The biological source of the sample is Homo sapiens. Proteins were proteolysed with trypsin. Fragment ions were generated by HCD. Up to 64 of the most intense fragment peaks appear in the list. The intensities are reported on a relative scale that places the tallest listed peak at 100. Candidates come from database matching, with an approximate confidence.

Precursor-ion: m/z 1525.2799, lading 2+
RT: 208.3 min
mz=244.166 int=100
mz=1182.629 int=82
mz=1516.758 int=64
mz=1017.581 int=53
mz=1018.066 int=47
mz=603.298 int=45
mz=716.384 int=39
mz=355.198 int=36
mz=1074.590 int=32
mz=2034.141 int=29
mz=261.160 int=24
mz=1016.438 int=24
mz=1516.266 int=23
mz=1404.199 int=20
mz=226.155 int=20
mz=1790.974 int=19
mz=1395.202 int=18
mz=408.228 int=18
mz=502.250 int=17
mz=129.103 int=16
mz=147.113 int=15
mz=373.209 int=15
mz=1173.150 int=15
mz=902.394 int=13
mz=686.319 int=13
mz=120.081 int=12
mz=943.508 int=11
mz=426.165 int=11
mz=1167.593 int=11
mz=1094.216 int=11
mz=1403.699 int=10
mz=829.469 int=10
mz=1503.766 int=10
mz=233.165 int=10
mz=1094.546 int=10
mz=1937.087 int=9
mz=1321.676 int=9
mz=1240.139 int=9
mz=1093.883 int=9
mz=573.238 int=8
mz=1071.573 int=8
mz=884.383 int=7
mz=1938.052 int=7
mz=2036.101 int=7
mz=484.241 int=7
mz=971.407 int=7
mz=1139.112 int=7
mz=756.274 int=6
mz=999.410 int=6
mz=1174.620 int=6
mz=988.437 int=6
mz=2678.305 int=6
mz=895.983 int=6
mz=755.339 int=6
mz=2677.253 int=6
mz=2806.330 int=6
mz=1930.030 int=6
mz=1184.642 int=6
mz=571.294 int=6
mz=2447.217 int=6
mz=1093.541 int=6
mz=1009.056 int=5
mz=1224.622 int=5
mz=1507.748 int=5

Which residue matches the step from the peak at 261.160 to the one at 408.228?
The peaks are 147.068 apart, matching phenylalanine (F) with residue mass 147.068.

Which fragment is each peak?
147.11 [y1]; 244.17 [y2]; 373.21 [y3]; 502.25 [y4]; 603.30 [y5]; 716.38 [y6]; 829.47 [y7]; 943.51 [y8]; 1071.57 [y9]; 1184.64 [y10]; 1937.09 [y17]; 2034.14 [y18]; 1017.58 [y18++]; 1074.59 [y19++]; 1139.11 [y20++]; 1182.63 [y21++]; 1240.14 [y22++]; 1321.68 [y23++]; 1395.20 [y24++]; 261.16 [b2]; 408.23 [b3]; 571.29 [b4]; 686.32 [b5]; 902.39 [b7]; 1016.44 [b8]; 1167.59 [b20++]; 1403.70 [b24++]; 129.10 [y1-H2O]; 226.16 [y2-H2O]; 355.20 [y3-H2O]; 484.24 [y4-H2O]; 1009.06 [y18-NH3++]; 755.34 [b6-H2O]; 884.38 [b7-H2O]; 999.41 [b8-NH3]; 233.17 [a2]; 988.44 [a8]; 1516.27 [precursor-H2O++]; 1516.76 [precursor-NH3++]; 426.17 [FYD internal]; 573.24 [FFYD internal]; 120.08 [imm F]; 1404.20 [b24++ M+1]

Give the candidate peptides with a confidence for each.
IFFYDSENPPASEVLRIQNILTEEPK [99%]

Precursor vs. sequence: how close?
The calculated m/z is 1525.2795, so the error is +0.3 ppm.

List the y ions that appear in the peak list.
y1, y2, y3, y4, y5, y6, y7, y8, y9, y10, y17, y18, y19, y20, y21, y22, y23 and y24.

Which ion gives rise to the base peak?
The signal at m/z 244.166 corresponds to y2, namely the last 2 residues (PK), charge 1+.